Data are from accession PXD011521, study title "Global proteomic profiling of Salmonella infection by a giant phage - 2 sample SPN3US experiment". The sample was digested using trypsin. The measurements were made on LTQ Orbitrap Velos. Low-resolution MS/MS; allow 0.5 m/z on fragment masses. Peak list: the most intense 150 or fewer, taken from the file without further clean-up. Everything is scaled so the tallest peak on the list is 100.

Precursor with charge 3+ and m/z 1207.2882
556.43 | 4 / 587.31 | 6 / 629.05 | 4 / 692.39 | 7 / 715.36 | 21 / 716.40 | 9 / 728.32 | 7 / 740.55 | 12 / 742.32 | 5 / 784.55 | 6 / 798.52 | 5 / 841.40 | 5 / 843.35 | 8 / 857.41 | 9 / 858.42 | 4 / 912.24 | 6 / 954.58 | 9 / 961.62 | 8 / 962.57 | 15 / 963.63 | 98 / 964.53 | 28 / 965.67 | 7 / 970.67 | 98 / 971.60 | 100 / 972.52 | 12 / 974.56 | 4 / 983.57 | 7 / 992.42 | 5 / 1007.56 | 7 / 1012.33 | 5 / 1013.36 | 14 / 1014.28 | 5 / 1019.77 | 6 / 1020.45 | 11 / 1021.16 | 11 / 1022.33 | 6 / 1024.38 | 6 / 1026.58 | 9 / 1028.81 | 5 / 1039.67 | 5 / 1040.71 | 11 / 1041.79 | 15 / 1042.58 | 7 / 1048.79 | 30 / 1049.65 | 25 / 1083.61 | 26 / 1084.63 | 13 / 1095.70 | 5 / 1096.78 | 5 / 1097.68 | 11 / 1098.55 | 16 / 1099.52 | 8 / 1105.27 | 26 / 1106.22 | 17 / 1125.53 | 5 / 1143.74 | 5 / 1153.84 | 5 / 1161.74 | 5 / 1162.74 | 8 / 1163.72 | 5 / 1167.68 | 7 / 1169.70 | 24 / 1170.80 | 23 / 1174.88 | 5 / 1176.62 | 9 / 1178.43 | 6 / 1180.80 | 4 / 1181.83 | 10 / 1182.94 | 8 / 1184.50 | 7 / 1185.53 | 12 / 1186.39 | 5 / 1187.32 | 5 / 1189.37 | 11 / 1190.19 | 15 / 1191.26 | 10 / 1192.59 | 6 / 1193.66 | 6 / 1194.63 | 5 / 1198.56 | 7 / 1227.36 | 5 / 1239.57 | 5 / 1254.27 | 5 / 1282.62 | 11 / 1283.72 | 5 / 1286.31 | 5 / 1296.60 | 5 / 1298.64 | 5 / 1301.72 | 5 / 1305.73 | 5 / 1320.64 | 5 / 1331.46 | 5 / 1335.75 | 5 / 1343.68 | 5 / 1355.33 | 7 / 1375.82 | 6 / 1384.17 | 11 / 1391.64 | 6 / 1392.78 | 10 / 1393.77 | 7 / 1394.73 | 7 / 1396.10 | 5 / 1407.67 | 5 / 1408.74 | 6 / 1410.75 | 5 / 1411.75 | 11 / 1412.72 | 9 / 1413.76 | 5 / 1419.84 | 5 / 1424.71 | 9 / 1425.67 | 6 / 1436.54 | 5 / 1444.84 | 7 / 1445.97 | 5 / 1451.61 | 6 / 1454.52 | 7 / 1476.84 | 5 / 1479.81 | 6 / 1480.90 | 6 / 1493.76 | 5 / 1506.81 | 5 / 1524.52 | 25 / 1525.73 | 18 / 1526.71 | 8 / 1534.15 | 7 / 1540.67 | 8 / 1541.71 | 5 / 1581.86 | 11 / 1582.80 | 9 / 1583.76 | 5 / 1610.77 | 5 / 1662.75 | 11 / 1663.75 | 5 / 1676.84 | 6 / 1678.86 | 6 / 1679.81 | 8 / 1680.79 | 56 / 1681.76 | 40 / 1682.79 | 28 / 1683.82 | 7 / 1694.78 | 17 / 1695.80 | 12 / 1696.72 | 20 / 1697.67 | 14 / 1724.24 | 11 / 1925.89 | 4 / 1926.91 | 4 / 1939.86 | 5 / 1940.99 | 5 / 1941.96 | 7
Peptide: IIDTLIDAGADALELGIPFSDPLADGPTIQNANLR [0.90]
Modifications: none
Elemental formula: C160H259N41O54
Theoretical neutral mass: 3618.8781 Da
Cleavages seen: 16 of 34
Observed mass: 3618.843 Da
Order not fixed by the main ion series: I1-L5, I6-D7, A8-A10, A12-L13, P18-D21, P22-L23, P27-I29, N31-R35
Peak identities: 556.43 b5, 587.31 y5, 715.36 y6, 716.40 y6 13C, 740.55 y14^2, 784.55 b7, 954.58 y18-H2O^2, 963.63 y18^2, 983.57 b10, 1020.45 y19^2, 1026.58 y9, 1048.79 y20^2, 1083.61 y10, 1084.63 y10 13C, 1098.55 b11, 1099.52 b11 13C, 1105.27 y21^2, 1169.70 y22^2 or b12, 1176.62 b23^2, 1198.56 y11, 1282.62 b13, 1283.72 b13 13C, 1411.75 b14, 1412.72 b14 13C, 1479.81 y14, 1480.90 y14 13C, 1506.81 b15-H2O, 1581.86 b16, 1582.80 b16 13C, 1694.78 b17, 1695.80 b17 13C, 1925.89 y18, 1926.91 y18 13C